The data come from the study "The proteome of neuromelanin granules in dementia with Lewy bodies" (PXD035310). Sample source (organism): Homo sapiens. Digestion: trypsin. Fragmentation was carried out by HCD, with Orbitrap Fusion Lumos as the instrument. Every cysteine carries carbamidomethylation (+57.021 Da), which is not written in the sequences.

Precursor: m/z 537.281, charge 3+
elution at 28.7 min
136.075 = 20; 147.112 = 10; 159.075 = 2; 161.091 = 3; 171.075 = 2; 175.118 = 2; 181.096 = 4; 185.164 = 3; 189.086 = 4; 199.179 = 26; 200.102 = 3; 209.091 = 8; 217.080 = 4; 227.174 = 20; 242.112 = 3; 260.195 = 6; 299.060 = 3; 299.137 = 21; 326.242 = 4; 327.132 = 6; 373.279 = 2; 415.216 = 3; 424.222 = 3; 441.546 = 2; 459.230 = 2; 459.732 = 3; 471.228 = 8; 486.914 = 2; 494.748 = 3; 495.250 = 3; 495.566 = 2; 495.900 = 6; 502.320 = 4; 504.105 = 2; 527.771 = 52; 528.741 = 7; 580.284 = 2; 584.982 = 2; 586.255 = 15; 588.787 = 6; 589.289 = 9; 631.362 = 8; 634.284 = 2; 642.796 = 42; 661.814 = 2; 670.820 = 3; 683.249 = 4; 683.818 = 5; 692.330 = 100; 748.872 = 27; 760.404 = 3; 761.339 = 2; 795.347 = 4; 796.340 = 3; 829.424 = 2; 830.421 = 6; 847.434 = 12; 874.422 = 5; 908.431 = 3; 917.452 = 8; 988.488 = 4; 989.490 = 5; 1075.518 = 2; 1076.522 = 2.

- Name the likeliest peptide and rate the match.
  1. ILVLDDTNHERER: near certain, 99%

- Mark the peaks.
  [(175.118, "y1"), (189.086, "internal DT-CO"), (199.179, "a2"), (217.080, "internal DT"), (227.174, "b2"), (326.242, "b3"), (471.228, "y7(2+)"), (528.741, "y8(2+)"), (586.255, "y9(2+)"), (634.284, "y10-NH3(2+)"), (642.796, "y10(2+)"), (683.818, "y11-NH3(2+)"), (692.330, "y11(2+)"), (748.872, "y12(2+)")]

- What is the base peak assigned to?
  The signal at m/z 692.330 is annotated y11(2+): the last 11 residues (VLDDTNHERER), charge 2+.

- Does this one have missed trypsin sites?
  The enzyme failed to cut after R11, giving a count of 1.

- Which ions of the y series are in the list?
  y1, y7, y8, y9, y10, y11 and y12.

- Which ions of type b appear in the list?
  b2 and b3.